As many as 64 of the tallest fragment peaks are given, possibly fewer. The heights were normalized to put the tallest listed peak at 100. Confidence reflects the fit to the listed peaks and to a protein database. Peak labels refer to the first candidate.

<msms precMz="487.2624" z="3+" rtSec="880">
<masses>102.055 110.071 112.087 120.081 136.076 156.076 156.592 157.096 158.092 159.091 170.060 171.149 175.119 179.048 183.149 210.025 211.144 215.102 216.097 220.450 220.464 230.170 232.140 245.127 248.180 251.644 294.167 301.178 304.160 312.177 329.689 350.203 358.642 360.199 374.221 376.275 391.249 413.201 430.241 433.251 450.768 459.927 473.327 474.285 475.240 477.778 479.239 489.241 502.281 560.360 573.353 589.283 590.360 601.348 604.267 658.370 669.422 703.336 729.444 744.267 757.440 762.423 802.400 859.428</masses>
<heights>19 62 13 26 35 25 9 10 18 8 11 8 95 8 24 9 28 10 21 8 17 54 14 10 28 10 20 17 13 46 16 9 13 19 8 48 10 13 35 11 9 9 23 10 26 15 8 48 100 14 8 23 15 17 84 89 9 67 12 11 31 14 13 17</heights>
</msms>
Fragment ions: 175.119 is y1 +R, 232.140 is y2 +G, 360.199 is y3 +Q, 489.241 is y4 +E, 245.127 is y4^2, 604.267 is y5 +D, 703.336 is y6 +V, 802.400 is y7 +V, 859.428 is y8 +G, 374.221 is b2 +[TMT6plex]-SG, 502.281 is b3 +Q, 601.348 is b4 +V, 658.370 is b5 +G, 757.440 is b6 +V, 158.092 is y1-NH3, 474.285 is a3, 573.353 is a4, 729.444 is a6, 157.096 is int. VG, 215.102 is int. VD, 102.055 is immonium E, 112.087 is immonium R-NH3, 230.170 is cleaved tag
Proposed sequence: [TMT6plex]-SGQVGVVDEQGR
Probability: 99%
Lower-ranked matches: -
Modifications: a TMT 6/10/11-plex tag on the N-terminus; Chemical formula: C57[13C]4H103N18[15N]O22; Precursor mass error: +1.6 ppm; Intensity explained: 50%; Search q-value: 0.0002; Taxon: Oceanidesulfovibrio marinus; Precursor neutral mass: 1458.765 Da; Order not fixed by the main ion series: S1-G2

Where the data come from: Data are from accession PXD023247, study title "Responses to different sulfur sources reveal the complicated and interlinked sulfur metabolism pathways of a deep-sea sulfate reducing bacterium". Sample from Oceanidesulfovibrio marinus. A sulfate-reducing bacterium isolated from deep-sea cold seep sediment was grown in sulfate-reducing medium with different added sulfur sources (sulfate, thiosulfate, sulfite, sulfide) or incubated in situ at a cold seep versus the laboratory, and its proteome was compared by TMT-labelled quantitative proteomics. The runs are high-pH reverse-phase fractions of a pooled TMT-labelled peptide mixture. Proteolysis: trypsin. Acquisition details: instrument Q Exactive Plus, fragmentation HCD.